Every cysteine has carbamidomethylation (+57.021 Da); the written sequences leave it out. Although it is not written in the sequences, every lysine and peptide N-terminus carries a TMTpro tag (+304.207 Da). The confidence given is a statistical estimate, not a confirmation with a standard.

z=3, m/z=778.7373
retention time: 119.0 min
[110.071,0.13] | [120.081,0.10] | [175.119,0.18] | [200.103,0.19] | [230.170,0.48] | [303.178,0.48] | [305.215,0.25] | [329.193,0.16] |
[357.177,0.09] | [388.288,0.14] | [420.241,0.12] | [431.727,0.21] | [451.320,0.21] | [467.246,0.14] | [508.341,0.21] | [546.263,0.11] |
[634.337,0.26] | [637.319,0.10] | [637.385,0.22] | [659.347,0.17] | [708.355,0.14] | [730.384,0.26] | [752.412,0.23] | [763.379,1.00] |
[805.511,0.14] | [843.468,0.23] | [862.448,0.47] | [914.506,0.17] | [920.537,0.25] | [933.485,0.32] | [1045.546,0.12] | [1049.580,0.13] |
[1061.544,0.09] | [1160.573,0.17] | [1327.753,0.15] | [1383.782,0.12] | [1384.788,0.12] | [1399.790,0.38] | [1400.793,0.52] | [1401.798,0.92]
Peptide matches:
  DVDEVAQLDMALALQDQR, confident
Elemental formula: C92[13C]7H165N25[15N]2O35S; Calculated mass: 2333.1858 Da; Precursor error: +1.8 ppm; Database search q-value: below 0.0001; Taxon: Homo sapiens; Observed mass: 2333.190 Da
Fragment annotation:
mz,ion
175.119,y1
200.103,internal AQ
303.178,y2
305.215,tag ion
357.177,internal QLD
420.241,b1
546.263,y4
634.337,b3
659.347,y5
730.384,y6
763.379,b4
843.468,y7
862.448,b5
914.506,y8
933.485,b6
1045.546,y9
1061.544,b7
1160.573,y10

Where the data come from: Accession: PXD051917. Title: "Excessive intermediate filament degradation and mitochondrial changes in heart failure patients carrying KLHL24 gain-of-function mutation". The sample originates from Homo sapiens. Protein digestion was performed with trypsin. For these measurements the instrument was Orbitrap Exploris 480 and fragmentation was done by HCD.